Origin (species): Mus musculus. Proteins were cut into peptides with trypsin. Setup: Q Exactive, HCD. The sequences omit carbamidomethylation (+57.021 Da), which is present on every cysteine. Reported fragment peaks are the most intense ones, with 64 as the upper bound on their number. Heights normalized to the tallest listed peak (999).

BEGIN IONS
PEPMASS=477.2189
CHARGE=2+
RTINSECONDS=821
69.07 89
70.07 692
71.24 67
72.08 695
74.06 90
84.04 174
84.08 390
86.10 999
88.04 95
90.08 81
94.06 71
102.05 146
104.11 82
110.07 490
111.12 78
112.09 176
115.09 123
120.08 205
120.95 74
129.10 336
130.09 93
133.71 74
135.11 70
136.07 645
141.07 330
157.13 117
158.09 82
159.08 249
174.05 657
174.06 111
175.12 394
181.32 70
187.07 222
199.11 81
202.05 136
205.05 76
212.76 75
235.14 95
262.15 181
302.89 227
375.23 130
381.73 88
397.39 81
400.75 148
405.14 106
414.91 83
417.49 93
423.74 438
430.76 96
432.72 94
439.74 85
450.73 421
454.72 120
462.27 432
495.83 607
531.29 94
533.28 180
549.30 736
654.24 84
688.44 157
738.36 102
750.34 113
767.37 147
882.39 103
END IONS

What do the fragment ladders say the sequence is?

Given a precursor m/z of 477.2189 and a charge of 2+, the neutral mass equals 952.423 Da.

y series | from C-terminus | start H2O + H+ (19.018):
y1 175.12: +156.10 = R
y2 262.15: +87.03 = S
y3 375.23: +113.08 = L/I
y4 462.27: +87.04 = S
y5 549.30: +87.03 = S
y(n) 767.37: +218.07 = a gap consistent with A + M(+15.99), or M + S
y(n) 882.39: +115.02 = D
Subtracting the last y ion from MH+: 71.04 = A

b series read N-terminus first; origin at a proton (1.007):
b(n) 187.07: +186.06 = a gap consistent with W, or A + D, or E + G
b(n) 405.14: +218.07 = a gap consistent with A + M(+15.99), or M + S

Putting the steps together: AD<218.07>SSLSR. This is not a full sequence. L is written for L/I.

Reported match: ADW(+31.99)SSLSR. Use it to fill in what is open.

218.07 Da is W(+31.99), whose residues add up to 218.069.
Whole peptide: calculated 952.425 Da, measured 952.423.

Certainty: high
Peak assignments: 86.10 = Imm-L/I; 549.30 = y5; 462.27 = y4; 175.12 = y1; 159.08 = a2; 187.07 = b2; 262.15 = y2; 112.09 = Imm-R-NH3; 767.37 = y6; 375.23 = y3; 750.34 = y6-NH3; 405.14 = b3; 882.39 = y7; 88.04 = Imm-D; 531.29 = y5-H2O; 158.09 = y1-NH3